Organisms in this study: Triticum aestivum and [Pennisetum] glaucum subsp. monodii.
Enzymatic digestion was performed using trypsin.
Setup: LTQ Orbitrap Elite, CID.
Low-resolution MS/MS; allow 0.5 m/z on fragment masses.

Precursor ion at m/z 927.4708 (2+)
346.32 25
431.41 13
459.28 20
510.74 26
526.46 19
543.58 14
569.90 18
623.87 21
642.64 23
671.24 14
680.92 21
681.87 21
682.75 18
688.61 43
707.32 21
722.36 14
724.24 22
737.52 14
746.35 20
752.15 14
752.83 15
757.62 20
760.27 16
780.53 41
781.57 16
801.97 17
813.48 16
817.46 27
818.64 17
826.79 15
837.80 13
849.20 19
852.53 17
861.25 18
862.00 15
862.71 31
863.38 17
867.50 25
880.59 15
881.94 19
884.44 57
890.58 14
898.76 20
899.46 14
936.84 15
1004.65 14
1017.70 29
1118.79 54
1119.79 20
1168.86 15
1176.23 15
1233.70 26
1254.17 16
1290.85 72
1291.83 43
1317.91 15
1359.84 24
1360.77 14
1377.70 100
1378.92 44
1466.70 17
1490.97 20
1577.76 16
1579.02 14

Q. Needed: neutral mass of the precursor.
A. 1852.927 Da, found by subtracting 1.00728 from the m/z and multiplying the difference by 2.

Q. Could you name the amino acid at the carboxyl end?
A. Lysine, K.

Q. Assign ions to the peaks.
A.
  688.61 y6+
  817.46 y7+
  1017.70 y9+
  1118.79 y10+
  1233.70 y11+
  1290.85 y12+
  1377.70 y13+
  1490.97 y14+
  746.35 y14++
  1577.76 y15+
  1579.02 b15+
  1359.84 y13-H2O+
  780.53 y15-H2O++
  346.32 b3-H2O+
  459.28 b4-H2O+
  818.64 y7+ M+1
  1119.79 y10+ M+1
  1291.83 y12+ M+1
  1360.77 y13-H2O+ M+1

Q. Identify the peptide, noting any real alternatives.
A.
1. IYSISGDTVTEEAVLEK | confident

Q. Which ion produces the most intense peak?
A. The peak at m/z 1377.70 is assigned to y13+, which represents the last 13 residues (SGDTVTEEAVLEK), charge 1+.

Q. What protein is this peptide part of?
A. Anaphase-promoting complex subunit 4 WD40 domain-containing protein (LOC123068316, A0A9R1JRR6, Triticum aestivum), residues 474 to 490 (other genes whose proteins hold it: 2).

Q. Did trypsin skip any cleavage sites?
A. Missed sites: 0.

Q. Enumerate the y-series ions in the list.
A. y6, y7, y9, y10, y11, y12, y13, y14 and y15.